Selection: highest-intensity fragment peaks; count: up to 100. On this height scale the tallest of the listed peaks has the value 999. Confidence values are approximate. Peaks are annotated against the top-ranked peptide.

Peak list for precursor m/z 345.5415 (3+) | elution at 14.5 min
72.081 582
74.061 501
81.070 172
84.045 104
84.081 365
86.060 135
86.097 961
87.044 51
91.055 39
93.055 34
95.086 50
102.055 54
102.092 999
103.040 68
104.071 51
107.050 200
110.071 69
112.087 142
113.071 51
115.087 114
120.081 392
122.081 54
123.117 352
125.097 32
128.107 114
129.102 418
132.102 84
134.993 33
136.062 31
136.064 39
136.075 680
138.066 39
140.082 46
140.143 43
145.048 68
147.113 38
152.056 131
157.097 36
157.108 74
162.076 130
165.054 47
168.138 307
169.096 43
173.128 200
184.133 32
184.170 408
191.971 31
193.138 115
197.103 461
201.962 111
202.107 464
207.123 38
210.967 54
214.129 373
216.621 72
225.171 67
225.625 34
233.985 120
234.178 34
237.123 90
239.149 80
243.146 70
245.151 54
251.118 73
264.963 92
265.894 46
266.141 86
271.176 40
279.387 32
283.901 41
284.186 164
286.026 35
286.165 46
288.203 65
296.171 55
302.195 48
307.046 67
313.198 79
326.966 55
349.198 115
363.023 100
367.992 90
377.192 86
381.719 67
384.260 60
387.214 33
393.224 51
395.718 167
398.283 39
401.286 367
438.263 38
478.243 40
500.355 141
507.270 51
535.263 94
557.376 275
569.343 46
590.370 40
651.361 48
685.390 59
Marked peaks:
mz,ion
132.10,y1 +I
401.29,y3 +RI
500.36,y4 +V
557.38,y5 +G
214.13,b2 +GR
377.19,b3 +Y
478.24,b4 +T
535.26,b5 +G
395.72,b7(2+) +VR
384.26,y3-NH3
197.10,b2-NH3
349.20,a3
507.27,a5
313.20,int(GVR)
72.08,immonium V
74.06,immonium T
86.10,immonium L/I
112.09,immonium R-NH3
136.08,immonium Y
Top hit: GRYTGVRII (prob. 99%)
Mods: none; Elemental formula: C46H79N15O12; Monoisotopic mass: 1033.6033 Da; Error: -0.6 ppm; Matched intensity: 38%; Bonds covered: 7 of 8; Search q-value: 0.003; From protein: Sterile alpha motif domain-containing protein 9-like (SAMD9L, Q8IVG5); Location: 980-988; Order taken from the database: G1-R2

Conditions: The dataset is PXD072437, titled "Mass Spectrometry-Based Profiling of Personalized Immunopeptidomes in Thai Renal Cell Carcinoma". Organism: Homo sapiens. No protease was used to prepare these peptides. Measurements were performed with Q Exactive HF as the instrument.